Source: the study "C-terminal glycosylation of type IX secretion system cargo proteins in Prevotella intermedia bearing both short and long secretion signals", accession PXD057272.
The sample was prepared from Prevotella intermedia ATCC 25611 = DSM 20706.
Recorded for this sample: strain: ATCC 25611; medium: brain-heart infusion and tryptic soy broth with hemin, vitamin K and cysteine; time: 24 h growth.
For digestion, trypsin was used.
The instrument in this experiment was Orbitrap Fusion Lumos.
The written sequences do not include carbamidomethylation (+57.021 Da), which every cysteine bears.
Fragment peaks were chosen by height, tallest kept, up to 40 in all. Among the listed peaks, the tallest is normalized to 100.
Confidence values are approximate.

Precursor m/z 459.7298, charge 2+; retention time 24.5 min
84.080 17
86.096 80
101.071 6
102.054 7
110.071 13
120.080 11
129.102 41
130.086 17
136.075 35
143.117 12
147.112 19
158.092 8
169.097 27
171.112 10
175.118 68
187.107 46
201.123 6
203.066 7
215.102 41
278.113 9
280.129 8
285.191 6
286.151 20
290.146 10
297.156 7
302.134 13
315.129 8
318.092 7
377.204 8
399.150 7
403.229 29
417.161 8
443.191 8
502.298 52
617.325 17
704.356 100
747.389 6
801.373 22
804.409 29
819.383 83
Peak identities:
704.356,y6
819.383,y7
86.096,imm L/I
175.118,y1
502.298,y4
187.107,a2
215.102,b2
403.229,y3
801.373,y7-18
617.325,y5
302.134,b3
290.146,y2
417.161,b4
158.092,y1-17
203.066,int DS
318.092,int DSD
399.150,b4-18
ID: VDSDVIDR - firm
PTMs: none
Elemental formula: C37H63N11O16
Error: -0.4 ppm
Intensity explained: 65%